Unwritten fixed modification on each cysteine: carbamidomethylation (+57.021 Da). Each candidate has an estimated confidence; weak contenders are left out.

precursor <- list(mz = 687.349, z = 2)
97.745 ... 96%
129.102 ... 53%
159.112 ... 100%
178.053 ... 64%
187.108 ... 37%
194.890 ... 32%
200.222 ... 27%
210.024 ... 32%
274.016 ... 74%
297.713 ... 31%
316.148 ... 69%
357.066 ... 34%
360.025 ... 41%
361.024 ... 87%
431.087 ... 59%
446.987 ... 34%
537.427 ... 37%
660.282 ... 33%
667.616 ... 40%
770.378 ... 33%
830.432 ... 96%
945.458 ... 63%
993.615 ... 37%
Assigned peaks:
y1-H2O	129.102
a2	159.112
b2	187.108
b3	316.148
y8	830.432
y9	945.458
Sequence: SVELDPTNEGGKK, 90%
Chemical formula: C57H96N16O23
Calculated monoisotopic mass: 1372.6834 Da
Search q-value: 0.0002
Source protein: CubicO group peptidase, beta-lactamase class C family (SAMN05444388_11120, A0A1M5T7T5)
Position in protein: 464-476
Neutral mass: 1372.683 Da

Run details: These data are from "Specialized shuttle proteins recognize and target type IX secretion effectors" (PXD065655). The sample originates from Flavobacterium johnsoniae. Sample conditions: strain: CJ1827 (streptomycin-resistant derivative of ATCC 17061); material: cell lysate; medium: Casitone Yeast Extract (CYE); extract: anti-GFP co-immunoprecipitation after DSSO cross-linking. Proteins were proteolysed with trypsin. Tandem mass spectra were obtained on Q Exactive Plus. These are deconvoluted peaks, so an ion of higher charge, the precursor included, can appear at its 1+ m/z.